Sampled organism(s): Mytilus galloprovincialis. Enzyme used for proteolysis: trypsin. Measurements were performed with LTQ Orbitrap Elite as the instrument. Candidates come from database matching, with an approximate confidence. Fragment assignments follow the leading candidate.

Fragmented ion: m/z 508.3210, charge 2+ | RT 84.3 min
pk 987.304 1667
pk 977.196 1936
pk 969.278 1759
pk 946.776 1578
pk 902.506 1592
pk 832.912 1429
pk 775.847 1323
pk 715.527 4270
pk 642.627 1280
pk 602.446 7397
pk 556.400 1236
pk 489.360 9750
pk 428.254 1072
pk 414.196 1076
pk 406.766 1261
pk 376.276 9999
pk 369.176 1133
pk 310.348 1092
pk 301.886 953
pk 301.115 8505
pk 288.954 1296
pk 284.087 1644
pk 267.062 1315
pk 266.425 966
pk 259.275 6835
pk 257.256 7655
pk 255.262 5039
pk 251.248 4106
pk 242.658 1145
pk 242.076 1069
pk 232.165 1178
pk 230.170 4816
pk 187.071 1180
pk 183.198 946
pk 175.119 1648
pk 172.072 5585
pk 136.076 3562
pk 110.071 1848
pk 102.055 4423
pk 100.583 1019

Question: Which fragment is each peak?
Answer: y1 +K(+229.16) at 376.276, y2 +I at 489.360, y3 +L at 602.446, y4 +I at 715.527, b2 +NG at 172.072, b3 +E at 301.115, b4 +I at 414.196, b3-NH3 at 284.087, internal GE at 187.071, imm. E at 102.055, whole tag at 230.170

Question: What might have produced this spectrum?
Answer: NGEILIK(+229.16) (0.90)

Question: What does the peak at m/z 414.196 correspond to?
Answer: The ion b4 gives the peak at m/z 414.196; it corresponds to the first 4 residues (NGEI), charge 1+.

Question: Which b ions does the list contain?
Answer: b2, b3 and b4.

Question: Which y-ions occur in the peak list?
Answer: y1, y2, y3 and y4.